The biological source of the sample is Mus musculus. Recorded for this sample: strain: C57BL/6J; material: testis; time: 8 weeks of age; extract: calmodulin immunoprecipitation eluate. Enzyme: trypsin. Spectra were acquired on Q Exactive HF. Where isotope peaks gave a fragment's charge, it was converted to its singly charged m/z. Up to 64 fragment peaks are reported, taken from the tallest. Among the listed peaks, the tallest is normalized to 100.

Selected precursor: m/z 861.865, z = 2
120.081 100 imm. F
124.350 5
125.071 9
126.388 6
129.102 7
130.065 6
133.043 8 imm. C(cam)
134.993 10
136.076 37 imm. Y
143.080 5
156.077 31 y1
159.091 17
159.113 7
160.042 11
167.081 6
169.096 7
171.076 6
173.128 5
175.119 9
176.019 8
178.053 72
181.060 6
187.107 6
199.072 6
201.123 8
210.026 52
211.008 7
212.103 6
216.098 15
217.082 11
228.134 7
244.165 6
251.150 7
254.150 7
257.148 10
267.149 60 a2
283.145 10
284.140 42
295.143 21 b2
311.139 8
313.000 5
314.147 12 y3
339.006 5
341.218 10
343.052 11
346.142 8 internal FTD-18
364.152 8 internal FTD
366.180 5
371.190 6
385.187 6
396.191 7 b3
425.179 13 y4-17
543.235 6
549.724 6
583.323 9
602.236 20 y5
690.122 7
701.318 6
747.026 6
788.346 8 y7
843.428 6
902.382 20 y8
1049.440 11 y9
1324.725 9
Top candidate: FFTDYFNSVC(+57.02)QGTH (confident)
Share of listed intensity explained: 42%
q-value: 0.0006
Protein: Centriolar satellite-associated tubulin polyglutamylase complex regulator 1 (Cstpp1, Q8BHR8)
Position in protein: 46-59
Taxon: Mus musculus
Neutral mass: 1721.715 Da
Residues the ladder does not order: D4-Y5, S8-V9, C10-Q11, G12-T13